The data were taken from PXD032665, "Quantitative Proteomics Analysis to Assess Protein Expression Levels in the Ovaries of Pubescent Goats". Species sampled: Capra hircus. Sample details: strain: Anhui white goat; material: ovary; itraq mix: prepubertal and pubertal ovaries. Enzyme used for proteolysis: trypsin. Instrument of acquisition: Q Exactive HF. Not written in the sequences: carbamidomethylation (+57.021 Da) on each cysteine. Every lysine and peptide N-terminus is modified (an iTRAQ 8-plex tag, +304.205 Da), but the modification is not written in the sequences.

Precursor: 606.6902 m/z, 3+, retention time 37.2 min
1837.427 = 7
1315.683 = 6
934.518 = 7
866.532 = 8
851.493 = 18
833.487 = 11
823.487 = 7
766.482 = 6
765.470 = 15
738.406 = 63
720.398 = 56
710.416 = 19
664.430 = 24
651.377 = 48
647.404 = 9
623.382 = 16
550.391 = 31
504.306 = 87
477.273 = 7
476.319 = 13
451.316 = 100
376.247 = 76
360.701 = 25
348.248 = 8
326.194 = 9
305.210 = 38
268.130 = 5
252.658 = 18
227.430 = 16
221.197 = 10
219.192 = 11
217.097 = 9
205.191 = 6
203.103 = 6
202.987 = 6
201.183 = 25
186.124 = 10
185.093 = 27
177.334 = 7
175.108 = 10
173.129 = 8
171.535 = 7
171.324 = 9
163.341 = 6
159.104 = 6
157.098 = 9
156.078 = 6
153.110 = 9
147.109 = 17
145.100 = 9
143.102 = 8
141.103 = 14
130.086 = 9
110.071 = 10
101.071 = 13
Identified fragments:
  451.316 y1
  550.391 y2
  664.430 y3
  765.470 y4
  866.532 y5
  376.247 b1
  504.306 b2
  651.377 b3
  738.406 b4
  851.493 b5
  647.404 y3-NH3
  720.398 b4-H2O
  833.487 b5-H2O
  934.518 b6-H2O
  348.248 a1
  476.319 a2
  623.382 a3
  710.416 a4
  175.108 int TT-CO
  185.093 int TT-H2O
  203.103 int TT
  101.071 imm Q
  305.210 tag ion
ID: AQFSITTTNVK
Chance of being right: 99%
Molecular formula: C67[13C]14H136N20[15N]2O24
Monoisotopic mass: 1817.0508 Da
Precursor mass error: -1.1 ppm
Share of listed intensity explained: 69%
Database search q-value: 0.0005
Neutral mass: 1817.049 Da
Residues the ladder does not order: none